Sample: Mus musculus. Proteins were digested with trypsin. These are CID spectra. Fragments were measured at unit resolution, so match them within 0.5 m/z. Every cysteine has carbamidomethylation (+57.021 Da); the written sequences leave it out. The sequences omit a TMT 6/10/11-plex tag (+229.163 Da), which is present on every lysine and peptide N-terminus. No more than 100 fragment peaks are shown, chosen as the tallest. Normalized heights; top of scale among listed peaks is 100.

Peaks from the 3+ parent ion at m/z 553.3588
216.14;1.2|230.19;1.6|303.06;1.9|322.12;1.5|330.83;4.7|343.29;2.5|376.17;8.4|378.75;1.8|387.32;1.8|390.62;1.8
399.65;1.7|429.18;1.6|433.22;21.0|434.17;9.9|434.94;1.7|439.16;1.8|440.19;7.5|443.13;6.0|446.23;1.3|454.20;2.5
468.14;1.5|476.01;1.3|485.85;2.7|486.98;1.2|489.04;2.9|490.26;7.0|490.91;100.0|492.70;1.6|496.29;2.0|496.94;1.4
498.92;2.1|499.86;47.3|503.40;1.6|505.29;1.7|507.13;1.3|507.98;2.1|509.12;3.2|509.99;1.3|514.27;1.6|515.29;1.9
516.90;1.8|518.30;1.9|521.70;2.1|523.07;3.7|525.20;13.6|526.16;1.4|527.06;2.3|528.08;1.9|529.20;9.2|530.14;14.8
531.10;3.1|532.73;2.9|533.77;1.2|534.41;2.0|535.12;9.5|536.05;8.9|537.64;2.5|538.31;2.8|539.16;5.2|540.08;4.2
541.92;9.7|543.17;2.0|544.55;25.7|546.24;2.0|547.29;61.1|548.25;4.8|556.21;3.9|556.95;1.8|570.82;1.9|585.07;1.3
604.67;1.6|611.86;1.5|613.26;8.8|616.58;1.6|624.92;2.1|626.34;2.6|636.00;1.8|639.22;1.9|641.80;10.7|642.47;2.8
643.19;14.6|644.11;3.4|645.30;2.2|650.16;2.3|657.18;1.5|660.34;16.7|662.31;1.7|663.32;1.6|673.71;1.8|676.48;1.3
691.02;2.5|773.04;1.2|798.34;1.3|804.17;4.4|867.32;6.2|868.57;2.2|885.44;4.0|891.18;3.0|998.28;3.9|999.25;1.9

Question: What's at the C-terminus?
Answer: Lysine, i.e. K.

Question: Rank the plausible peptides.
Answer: ILGLTASILNGK, 99%

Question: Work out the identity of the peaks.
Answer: 376.17 y1, 433.22 y2, 547.29 y3, 660.34 y4, 343.29 b1, 626.34 b4, 885.44 b7, 499.86 b8²⁺, 613.26 b10²⁺, 641.80 b11²⁺, 529.20 y3-H2O, 530.14 y3-NH3, 643.19 y4-NH3, 490.91 b8-H2O²⁺, 531.10 y3-NH3 M+1, 548.25 y3 M+1, 644.11 y4-NH3 M+1

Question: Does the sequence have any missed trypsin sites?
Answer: Zero missed sites.

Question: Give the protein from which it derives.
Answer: Endoribonuclease Dicer (Dicer1, Q8R418), residues 202 to 213.

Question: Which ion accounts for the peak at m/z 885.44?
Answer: m/z 885.44 is labelled b7, which refers to the first 7 residues (ILGLTAS), charge 1+.